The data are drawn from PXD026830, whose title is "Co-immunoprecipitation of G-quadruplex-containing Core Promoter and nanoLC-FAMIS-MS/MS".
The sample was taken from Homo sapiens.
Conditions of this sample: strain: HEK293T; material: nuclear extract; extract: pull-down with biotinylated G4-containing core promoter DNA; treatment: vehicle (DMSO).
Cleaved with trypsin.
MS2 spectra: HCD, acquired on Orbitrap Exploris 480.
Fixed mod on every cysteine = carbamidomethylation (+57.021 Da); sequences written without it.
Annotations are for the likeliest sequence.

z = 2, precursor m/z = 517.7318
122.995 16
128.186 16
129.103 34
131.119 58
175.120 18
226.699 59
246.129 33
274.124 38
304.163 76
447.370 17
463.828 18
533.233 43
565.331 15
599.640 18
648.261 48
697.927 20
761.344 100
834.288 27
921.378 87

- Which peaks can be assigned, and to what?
  - 761.344: y6+
- 921.378: y7+
- 304.163: y2+
- 648.261: y5+
- 533.233: y4+
- 274.124: b2+
- 246.129: a2+
- 175.120: y1+

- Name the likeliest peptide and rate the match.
  1. ICLDNDER 0.99

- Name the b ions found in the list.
  b2.

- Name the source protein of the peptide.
  Centromere protein C (CENPC, Q03188), residues 799 to 806.

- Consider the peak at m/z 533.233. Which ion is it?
  Identity of m/z 533.233: y4+ - the last 4 residues (NDER), charge 1+.

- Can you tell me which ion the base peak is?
  The ion y6+ accounts for m/z 761.344: the last 6 residues (LDNDER), charge 1+.